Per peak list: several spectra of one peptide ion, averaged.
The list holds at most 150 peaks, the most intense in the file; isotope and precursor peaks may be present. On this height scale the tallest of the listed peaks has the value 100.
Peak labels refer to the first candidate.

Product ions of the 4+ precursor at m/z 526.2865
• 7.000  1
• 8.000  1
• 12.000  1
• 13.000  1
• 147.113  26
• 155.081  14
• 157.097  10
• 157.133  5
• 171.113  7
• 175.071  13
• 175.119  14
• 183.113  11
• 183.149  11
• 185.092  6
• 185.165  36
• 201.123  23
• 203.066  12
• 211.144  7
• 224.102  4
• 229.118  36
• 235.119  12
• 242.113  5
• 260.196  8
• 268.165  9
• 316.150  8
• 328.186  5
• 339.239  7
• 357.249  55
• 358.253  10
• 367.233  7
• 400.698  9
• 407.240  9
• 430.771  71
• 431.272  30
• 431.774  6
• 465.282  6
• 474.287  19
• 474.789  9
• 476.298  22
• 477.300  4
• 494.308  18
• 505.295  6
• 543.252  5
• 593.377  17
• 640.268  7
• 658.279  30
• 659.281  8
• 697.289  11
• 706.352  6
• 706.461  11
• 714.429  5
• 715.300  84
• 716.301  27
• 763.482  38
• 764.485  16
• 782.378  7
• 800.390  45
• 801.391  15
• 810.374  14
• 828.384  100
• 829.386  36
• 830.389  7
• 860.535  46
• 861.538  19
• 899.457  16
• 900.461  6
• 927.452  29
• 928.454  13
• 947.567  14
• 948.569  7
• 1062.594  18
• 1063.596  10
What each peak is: b7 at 828.384; b6 at 715.300; y8++ at 430.771; y3 at 357.249; y8 at 860.535; a7 at 800.390; y7 at 763.482; b7 isotope at 829.386; internal-LD at 229.118; y8++ isotope at 431.272; b5 at 658.279; b8 at 927.452; b6 isotope at 716.301; y1 at 147.113; internal-LD-CO at 201.123; y4-H2O at 476.298; y9++ at 474.287; y8 isotope at 861.538; y4 at 494.308; y10 at 1062.594; y5 at 593.377; y7 isotope at 764.485; a8 at 899.457; a7 isotope at 801.391; b7-H2O at 810.374; y9 at 947.567; internal-PG at 155.081; internal-DS-CO at 175.071; b8 isotope at 928.454; internal-DS at 203.066; internal-HP at 235.119; y6 at 706.461; internal-PL-CO at 183.149; b6-H2O at 697.289; internal-SP-CO at 157.097; y10 isotope at 1063.596; y3 isotope at 358.253; internal-PGL at 268.165; y9++ isotope at 474.789; internal-GLVH at 407.240; b5 isotope at 659.281; internal-LDS at 316.150; y2 at 260.196; internal-PGLV at 367.233; b7 2nd isotope at 830.389; internal-PL at 211.144; y3-H2O at 339.239; internal-GL at 171.113; b5-H2O at 640.268; y9 isotope at 948.569; a8 isotope at 900.461; y8++ 2nd isotope at 431.774; y9-H2O++ at 465.282; internal-SP at 185.092; internal-VLD at 328.186; b4 at 543.252; internal-SPG at 242.113; y4-H2O isotope at 477.300; internal-SPG-H2O at 224.102
Putative peptide: ERQEDGLVLDSPGLVHPLK (confidence 99%)
Calculated monoisotopic mass: 2101.1168 Da
Share of listed intensity explained: 92%
Cleavages seen: 15 of 18
Source protein: Putrescine transport ATP-binding protein PotG (potG, P31134)
Residues the ladder does not order: E1-E4

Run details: Origin (species): Escherichia coli. Fragmentation used: HCD.